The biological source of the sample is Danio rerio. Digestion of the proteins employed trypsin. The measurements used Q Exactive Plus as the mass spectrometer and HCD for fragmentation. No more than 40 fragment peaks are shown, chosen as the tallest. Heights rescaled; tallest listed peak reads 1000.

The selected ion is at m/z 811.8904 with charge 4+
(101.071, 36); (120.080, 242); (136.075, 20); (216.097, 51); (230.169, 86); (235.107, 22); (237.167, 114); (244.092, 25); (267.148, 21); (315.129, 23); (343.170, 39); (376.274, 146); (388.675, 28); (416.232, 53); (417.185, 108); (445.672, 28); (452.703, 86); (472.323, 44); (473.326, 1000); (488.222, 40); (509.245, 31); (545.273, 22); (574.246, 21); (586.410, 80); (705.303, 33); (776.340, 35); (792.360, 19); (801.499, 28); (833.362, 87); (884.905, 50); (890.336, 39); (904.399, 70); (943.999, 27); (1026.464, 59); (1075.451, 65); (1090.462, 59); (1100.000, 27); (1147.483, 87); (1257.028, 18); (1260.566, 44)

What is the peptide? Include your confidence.
[TMT6plex]-ADEC[Carbamidomethyl]AGAADGLPGRES[Phospho]PADFFSQLPK[TMT6plex]
Assignment confidence: 99%
Also possible: nothing close

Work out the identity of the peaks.
376.274 is y1+, 473.326 is y2+, 237.167 is y2++, 586.410 is y3+, 801.499 is y5+, 416.232 is b2+, 545.273 is b3+, 705.303 is b4+, 776.340 is b5+, 833.362 is b6+, 904.399 is b7+, 1090.462 is b9+, 1147.483 is b10+, 1260.566 is b11+, 1075.451 is b19++, 943.999 is y15-H3PO4++, 884.905 is b16-H3PO4++, 1026.464 is b19-H3PO4++, 1100.000 is b20-H3PO4++, 1257.028 is b22-H2O++, 216.097 is internal SQ, 235.107 is internal FS, 244.092 is internal ADG, 315.129 is internal GAAD, 343.170 is internal GRE, 101.071 is imm. Q, 120.080 is imm. F, 230.169 is intact tag

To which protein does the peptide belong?
Protein transport protein Sec31A (sec31b, E7F114), residues 534 to 559.

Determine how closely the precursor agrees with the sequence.
The calculated value is m/z 811.8901, and the resulting error is +0.4 ppm.

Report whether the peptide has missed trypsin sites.
Missed cleavages: 1; C-terminal to R14.